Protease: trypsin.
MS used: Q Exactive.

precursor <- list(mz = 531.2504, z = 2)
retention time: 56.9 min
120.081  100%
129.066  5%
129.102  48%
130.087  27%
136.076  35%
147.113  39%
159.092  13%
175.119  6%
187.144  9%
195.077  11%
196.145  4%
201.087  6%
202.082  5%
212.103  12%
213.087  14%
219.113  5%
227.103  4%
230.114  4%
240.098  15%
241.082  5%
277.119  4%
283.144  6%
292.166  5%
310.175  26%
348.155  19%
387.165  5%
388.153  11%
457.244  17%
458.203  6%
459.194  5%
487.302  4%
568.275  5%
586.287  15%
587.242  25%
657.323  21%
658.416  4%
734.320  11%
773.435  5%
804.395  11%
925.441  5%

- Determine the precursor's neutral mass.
  1060.486 Da, i.e. (m/z − 1.00728) × 2.

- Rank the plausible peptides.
  QEFAEFYK
ID confidence: confident, 99%
Alternatives: n/a

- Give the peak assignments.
  147.11: y1
310.18: y2
457.24: y3
586.29: y4
657.32: y5
804.40: y6
129.10: y1-H2O
130.09: y1-NH3
292.17: y2-H2O
568.28: y4-H2O
240.10: b2-H2O
241.08: b2-NH3
387.17: b3-H2O
388.15: b3-NH3
458.20: b4-H2O
587.24: b5-H2O
734.32: b6-H2O
230.11: a2
201.09: AE internal
219.11: FA internal
277.12: EF internal
348.16: EFA internal
120.08: immonium F
136.08: immonium Y